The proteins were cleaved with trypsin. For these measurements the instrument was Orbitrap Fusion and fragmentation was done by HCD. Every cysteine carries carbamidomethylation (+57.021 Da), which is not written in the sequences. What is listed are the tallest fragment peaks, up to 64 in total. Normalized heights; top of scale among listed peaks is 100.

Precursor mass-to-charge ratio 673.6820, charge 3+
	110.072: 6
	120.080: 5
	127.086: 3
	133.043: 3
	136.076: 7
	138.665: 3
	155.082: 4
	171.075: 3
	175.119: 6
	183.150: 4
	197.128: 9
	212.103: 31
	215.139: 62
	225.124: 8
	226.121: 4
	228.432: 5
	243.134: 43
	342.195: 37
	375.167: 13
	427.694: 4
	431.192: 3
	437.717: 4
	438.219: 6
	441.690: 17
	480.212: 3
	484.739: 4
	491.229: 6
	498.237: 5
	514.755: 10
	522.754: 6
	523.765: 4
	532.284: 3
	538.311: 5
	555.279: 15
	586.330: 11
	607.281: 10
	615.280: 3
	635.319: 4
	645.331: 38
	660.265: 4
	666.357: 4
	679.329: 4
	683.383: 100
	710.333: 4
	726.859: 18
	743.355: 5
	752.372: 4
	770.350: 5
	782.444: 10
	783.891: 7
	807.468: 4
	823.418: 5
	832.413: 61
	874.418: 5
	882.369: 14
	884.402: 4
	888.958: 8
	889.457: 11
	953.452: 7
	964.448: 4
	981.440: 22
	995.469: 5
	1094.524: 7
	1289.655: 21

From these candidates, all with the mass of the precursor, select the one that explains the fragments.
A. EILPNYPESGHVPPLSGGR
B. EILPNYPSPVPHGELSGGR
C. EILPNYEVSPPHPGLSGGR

A, namely EILPNYPESGHVPPLSGGR. For the b and y ions, the match counts are 13 for A, 8 for B and 8 for C.

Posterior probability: 0.99
Marked peaks: imm(H) 110.072, imm(Y) 136.076, y1 175.119, int VP 197.128, int PN 212.103, a2 215.139, b2-H2O 225.124, b2 243.134, y7(2+) 342.195, int PNY 375.167, y11-NH3(2+) 523.765, y11(2+) 532.284, y16(3+) 555.279, y6 586.330, int PESGHV 607.281, y13(2+) 645.331, y7-NH3 666.357, y7 683.383, y14(2+) 726.859, y8 782.444, y15(2+) 783.891, y16-H2O(2+) 823.418, y16(2+) 832.413, y17(2+) 888.958, y17(2+)+i 889.457, y13 1289.655